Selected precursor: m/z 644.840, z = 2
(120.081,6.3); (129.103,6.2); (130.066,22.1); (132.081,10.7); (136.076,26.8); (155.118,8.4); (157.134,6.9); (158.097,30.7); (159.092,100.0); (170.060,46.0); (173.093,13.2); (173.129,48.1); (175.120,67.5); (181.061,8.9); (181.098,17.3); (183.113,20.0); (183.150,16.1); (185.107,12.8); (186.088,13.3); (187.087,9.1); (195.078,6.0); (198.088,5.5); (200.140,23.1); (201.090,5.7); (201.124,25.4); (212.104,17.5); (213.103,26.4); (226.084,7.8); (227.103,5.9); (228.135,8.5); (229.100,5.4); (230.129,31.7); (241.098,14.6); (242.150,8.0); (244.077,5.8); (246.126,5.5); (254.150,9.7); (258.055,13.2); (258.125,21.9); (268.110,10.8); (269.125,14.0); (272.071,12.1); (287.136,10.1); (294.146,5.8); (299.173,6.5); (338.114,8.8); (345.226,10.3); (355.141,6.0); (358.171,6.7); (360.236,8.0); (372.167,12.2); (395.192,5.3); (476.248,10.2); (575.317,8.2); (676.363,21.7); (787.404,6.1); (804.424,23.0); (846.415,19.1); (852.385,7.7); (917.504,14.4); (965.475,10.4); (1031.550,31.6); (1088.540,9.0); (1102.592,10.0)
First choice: WANLQTVTAER
Posterior probability: 99%
Chemical formula: C56H89N17O18
Calculated mass: 1287.6571 Da
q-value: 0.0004
Measured neutral mass: 1287.665 Da
Fragment assignments: 159.092 (imm W), 175.120 (y1), 230.129 (a2), 258.125 (b2), 287.136 (y2-NH3), 299.173 (internal ANL), 355.141 (b3-NH3), 358.171 (y3-NH3), 372.167 (b3), 476.248 (y4), 575.317 (y5), 676.363 (y6), 787.404 (y7-NH3), 804.424 (y7), 917.504 (y8), 1031.550 (y9), 1102.592 (y10)

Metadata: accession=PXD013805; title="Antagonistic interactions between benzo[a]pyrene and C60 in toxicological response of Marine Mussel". This sample is of Mytilus galloprovincialis origin. Conditions of this sample: material: digestive gland. Digestion: trypsin. MS used: LTQ Orbitrap Velos.